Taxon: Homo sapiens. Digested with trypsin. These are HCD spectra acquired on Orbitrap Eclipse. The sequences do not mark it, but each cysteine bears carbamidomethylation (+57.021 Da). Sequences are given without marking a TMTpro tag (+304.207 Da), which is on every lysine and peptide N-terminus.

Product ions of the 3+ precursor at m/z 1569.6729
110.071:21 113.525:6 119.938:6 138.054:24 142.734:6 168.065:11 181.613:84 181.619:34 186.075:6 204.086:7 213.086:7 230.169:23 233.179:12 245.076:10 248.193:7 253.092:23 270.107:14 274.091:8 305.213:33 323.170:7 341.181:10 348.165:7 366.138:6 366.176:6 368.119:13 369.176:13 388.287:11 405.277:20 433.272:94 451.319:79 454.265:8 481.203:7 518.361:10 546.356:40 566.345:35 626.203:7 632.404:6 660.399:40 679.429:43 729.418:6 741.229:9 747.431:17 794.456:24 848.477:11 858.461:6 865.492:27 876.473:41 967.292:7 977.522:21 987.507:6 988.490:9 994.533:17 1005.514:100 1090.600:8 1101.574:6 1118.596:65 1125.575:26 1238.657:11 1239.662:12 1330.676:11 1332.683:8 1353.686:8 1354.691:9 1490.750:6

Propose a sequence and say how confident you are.
QLNSEELPDGVLES[Phospho]DDDEDEDDEEDHDIMEADLDK - 99%

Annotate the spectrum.
451.319 → y1
566.345 → y2
679.429 → y3
794.456 → y4
865.492 → y5
994.533 → y6
1125.575 → y7
1238.657 → y8
1353.686 → y9
1490.750 → y10
433.272 → b1
546.356 → b2
660.399 → b3
747.431 → b4
876.473 → b5
1005.514 → b6
1118.596 → b7
1330.676 → b9
729.418 → b4-H2O
858.461 → b5-H2O
987.507 → b6-H2O
988.490 → b6-NH3
1101.574 → b7-NH3
405.277 → a1
518.361 → a2
632.404 → a3
848.477 → a5
977.522 → a6
1090.600 → a7
213.086 → PD internal
245.076 → DE internal
253.092 → DH internal
270.107 → PDG internal
366.176 → HDI internal
368.119 → DHD internal
369.176 → PDGV internal
481.203 → DHDI internal
110.071 → immonium H
305.213 → cleaved tag
1239.662 → y8 isotope
1354.691 → y9 isotope

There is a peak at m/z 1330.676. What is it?
Ion: b9. m/z: 1330.676. Corresponds to the first 9 residues (QLNSEELPD), charge 1+.

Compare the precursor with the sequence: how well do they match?
+1.8 ppm, based on a calculated m/z of 1569.6700.

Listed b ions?
b1, b2, b3, b4, b5, b6, b7 and b9.

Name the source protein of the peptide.
LisH domain-containing protein ARMC9 (ARMC9, Q7Z3E5), residues 569 to 603.